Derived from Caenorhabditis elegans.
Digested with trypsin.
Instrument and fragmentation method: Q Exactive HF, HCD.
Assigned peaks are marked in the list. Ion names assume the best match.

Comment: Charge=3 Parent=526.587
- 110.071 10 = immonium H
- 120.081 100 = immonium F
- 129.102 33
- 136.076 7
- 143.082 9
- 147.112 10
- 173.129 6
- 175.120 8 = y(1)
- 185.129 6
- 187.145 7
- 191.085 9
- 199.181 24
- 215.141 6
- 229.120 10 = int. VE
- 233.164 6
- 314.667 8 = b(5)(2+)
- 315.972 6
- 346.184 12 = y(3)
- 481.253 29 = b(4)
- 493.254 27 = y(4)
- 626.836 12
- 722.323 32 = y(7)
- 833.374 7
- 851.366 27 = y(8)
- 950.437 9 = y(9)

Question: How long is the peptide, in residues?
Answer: 14 residues long.

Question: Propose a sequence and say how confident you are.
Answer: KTNHFVEGGDFGNR
Probability correct: 99%
Alternatives: none